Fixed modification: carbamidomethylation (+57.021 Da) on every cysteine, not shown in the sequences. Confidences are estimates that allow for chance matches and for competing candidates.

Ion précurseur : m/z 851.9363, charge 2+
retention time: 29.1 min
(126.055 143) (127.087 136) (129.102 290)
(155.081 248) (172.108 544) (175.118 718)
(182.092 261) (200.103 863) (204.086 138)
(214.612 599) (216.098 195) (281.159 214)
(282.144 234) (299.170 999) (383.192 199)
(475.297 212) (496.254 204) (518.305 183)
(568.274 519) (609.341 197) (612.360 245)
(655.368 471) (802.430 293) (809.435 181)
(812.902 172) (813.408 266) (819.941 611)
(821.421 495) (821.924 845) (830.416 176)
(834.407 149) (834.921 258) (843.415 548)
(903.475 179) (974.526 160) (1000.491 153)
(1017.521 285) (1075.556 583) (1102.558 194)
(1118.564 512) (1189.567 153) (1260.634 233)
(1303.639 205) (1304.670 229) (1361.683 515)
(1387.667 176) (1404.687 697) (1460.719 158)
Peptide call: QAVTNATNTFHATK[Carbamyl]R
Confidence: 75%
Other candidates: another sequence or form 25%
Precursor neutral mass: 1701.858 Da
Marked peaks:
172.108	a2
175.118	y1
182.092	b2-18
200.103	b2
216.098	TN internal
281.159	b3-18
282.144	b3-17
299.170	b3
383.192	b4-17
496.254	b5-18
518.305	y4
568.274	b6-17
655.368	y5
802.430	y6
843.415	precursor-17^2+
903.475	y7
1000.491	y8-17
1017.521	y8
1118.564	y9
1303.639	y11
1387.667	y12-17
1404.687	y12

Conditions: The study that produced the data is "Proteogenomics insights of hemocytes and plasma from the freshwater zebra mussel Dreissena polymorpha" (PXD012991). The sample was prepared from Dreissena polymorpha. Proteogenomic study of zebra mussel hemolymph combining RNA-seq-derived protein databases with shotgun proteomics to discover immune proteins in hemocytes and plasma. Four hemolymph-derived protein samples were analysed. Digestion enzyme: trypsin. Acquired on Q Exactive.